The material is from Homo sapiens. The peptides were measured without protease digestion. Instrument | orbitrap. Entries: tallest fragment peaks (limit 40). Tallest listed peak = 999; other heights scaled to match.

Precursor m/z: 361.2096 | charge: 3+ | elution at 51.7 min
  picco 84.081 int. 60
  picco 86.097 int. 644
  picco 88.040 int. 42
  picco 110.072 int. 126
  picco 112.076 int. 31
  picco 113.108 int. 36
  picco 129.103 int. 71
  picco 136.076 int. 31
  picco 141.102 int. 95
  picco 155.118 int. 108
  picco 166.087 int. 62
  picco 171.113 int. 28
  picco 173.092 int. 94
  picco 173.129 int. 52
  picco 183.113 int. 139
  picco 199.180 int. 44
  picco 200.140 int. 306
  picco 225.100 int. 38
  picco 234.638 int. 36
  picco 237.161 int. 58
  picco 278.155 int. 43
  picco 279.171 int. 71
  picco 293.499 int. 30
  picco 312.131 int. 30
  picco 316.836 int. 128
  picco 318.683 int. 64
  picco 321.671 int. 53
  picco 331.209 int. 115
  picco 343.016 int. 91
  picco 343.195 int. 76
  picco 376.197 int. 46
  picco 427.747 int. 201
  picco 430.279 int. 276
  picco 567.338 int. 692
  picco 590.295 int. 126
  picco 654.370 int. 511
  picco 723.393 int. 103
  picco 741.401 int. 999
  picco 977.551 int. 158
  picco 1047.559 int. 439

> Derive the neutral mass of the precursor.
The value is 1080.607 Da, the product of (m/z − 1.00728) and 3.

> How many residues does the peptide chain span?
A total of 10 residues.

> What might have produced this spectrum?
NLLSSHVRGV
Chance of being right: 99%

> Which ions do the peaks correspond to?
- 86.10: Imm-L/I
- 110.07: Imm-H
- 200.14: a2
- 225.10: internal SH
- 312.13: internal SSH
- 318.68: y6-18(2+)
- 331.21: y3
- 427.75: y8(2+)
- 430.28: y4
- 567.34: y5
- 654.37: y6
- 723.39: y7-18
- 741.40: y7

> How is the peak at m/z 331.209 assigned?
m/z 331.209 represents y3, namely the last 3 residues (RGV), charge 1+.